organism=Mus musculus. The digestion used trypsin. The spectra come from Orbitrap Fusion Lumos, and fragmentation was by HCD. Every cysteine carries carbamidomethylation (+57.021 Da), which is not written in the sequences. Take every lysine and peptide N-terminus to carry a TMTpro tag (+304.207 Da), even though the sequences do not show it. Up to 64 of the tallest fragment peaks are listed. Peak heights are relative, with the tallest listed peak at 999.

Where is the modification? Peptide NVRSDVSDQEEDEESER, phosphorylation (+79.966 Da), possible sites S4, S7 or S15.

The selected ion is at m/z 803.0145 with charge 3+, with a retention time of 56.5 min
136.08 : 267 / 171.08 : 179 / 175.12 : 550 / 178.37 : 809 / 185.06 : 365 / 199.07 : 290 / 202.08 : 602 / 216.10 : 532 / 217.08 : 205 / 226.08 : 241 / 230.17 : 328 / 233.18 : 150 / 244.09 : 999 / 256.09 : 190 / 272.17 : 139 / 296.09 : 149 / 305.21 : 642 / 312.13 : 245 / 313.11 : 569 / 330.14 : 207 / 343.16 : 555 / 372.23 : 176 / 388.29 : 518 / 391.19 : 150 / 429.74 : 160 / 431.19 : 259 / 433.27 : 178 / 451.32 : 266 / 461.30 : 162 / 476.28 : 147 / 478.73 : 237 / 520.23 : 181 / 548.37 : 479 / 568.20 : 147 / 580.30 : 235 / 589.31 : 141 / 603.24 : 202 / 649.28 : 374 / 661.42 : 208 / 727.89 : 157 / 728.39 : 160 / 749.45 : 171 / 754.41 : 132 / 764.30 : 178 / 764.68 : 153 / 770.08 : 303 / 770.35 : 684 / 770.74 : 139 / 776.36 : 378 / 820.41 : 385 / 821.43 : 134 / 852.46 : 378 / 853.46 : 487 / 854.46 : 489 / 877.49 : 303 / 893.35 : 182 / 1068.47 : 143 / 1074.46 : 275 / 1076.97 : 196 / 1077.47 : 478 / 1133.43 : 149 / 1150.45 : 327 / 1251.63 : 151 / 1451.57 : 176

ion(s): b5++ at 478.73 and y12 at 1451.57 | fits: S4 | does not fit: S7. The site that agrees with b5++ at 478.73, y5 at 649.28 and y9 at 1150.45 is S4 and not S15. The peptide is NVRS(+79.97)DVSDQEEDEESER; the site is S4.

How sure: 0.99
Annotated peaks: 175.12 -> y1 | 305.21 -> cleaved tag | 372.23 -> b4-H3PO4++ | 391.19 -> y3 | 429.74 -> b5-H3PO4++ | 478.73 -> b5++ | 520.23 -> y4 | 580.30 -> b8-H3PO4++ | 649.28 -> y5 | 764.30 -> y6 | 770.35 -> p-H3PO4+++ | 893.35 -> y7 | 1133.43 -> y9-NH3 | 1150.45 -> y9 | 1451.57 -> y12